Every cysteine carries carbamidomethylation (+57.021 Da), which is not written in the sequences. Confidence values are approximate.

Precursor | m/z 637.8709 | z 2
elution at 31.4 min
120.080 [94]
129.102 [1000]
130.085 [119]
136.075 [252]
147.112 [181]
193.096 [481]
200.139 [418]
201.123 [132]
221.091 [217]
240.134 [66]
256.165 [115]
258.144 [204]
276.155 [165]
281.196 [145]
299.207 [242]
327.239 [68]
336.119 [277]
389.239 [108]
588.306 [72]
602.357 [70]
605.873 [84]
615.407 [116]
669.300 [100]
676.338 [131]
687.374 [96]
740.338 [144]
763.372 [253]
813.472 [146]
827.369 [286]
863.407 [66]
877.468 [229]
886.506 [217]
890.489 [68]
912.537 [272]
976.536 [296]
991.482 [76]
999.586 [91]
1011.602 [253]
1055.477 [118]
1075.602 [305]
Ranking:
- AKVVM(ox)DLLIEK (99%)
Modified residues: oxidation on M5; Chemical formula: C57H103N13O17S; Matched intensity: 61%; Backbone bonds with an ion: 8 of 10; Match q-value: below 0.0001; Residues the ladder does not order: M5-D6
Fragment matches: 129.102 -> y1-H2O; 130.085 -> y1-NH3; 147.112 -> y1; 200.139 -> b2; 258.144 -> y2-H2O; 276.155 -> y2; 281.196 -> b3-H2O; 299.207 -> b3; 327.239 -> KVV internal; 389.239 -> y3; 602.357 -> y10^2; 605.873 -> parent-CH4SO^2; 615.407 -> y5; 813.472 -> y7-CH4SO; 877.468 -> y7; 886.506 -> b8; 912.537 -> y8-CH4SO; 976.536 -> y8; 999.586 -> b9; 1011.602 -> y9-CH4SO; 1075.602 -> y9
Looks chimeric with: GYDLSANNM(ox)FK [z=2] - 221.091 -> b2; 336.119 -> b3; 669.300 -> y5; 740.338 -> y6; 827.369 -> y7; 1055.477 -> y9

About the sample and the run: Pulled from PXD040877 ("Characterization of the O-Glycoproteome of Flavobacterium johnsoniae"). The sample derives from Flavobacterium johnsoniae UW101. The sample: strain: UW101; extract: SDS-PAGE gel bands, trypsin digest. For digestion, trypsin was used. Instrument used: Orbitrap Fusion Lumos.